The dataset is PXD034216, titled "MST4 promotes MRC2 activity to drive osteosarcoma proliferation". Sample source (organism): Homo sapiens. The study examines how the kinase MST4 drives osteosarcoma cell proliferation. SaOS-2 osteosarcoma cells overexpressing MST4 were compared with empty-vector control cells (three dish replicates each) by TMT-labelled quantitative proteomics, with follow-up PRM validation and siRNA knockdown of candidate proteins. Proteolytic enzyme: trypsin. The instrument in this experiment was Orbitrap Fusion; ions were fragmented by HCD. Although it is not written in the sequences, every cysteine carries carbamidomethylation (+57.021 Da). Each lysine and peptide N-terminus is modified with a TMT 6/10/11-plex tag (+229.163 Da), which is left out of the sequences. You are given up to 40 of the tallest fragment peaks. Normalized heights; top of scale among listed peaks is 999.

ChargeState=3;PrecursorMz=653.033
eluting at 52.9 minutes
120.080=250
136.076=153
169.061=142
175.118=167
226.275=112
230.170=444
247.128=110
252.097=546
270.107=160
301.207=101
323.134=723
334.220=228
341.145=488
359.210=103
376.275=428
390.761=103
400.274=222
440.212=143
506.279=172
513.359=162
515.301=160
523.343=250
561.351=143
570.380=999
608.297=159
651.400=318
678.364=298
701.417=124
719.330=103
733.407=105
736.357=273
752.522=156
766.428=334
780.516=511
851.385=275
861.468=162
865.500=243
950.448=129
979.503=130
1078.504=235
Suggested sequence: AVLGPLVGAVDQGTSSTR (0.99)
Modifications: only the fixed ones | Elemental formula: C81[13C]4H146N23[15N]O28 | Explained intensity: 39% | Bonds covered: 11 of 17 | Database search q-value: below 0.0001 | Stretches of unproven order: P5-L6, G8-A9, G13-T17
Fragment assignments: 175.118 y(1); 230.170 tag ion; 301.207 b(1); 400.274 b(2); 513.359 b(3); 570.380 b(4); 608.297 y(6); 719.330 y(7)-17; 736.357 y(7); 752.522 a(6); 780.516 b(6); 851.385 y(8); 950.448 y(9); 1078.504 y(11)